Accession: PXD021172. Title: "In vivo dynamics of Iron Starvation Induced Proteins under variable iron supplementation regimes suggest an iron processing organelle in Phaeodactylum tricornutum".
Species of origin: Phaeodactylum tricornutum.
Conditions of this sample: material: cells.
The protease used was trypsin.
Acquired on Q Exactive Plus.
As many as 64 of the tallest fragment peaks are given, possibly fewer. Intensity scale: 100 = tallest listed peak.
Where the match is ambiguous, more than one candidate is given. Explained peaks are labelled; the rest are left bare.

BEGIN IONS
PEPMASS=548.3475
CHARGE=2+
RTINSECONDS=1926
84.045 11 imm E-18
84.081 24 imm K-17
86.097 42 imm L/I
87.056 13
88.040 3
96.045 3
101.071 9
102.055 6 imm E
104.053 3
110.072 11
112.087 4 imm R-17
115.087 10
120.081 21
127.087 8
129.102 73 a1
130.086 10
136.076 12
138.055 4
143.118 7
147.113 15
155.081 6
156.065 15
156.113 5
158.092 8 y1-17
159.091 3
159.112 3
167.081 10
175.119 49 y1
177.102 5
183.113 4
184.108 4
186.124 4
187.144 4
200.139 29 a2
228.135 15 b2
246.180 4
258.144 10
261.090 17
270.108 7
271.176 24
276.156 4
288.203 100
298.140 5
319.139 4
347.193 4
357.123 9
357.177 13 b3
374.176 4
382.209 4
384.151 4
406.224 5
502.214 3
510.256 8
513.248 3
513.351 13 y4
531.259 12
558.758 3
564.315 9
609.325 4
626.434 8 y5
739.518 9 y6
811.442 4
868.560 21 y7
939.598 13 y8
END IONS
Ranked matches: {"(+57.02)-VAEIIPLKR": "85%"}
Mods: carbamidomethylation on the N-terminus; Elemental formula: C50H90N14O13; Theoretical neutral mass: 1094.6812 Da; Precursor mass error: -0.7 ppm; Intensity explained: 43%; Measured neutral mass: 1094.680 Da; Order not shown by the fragments: P6-K8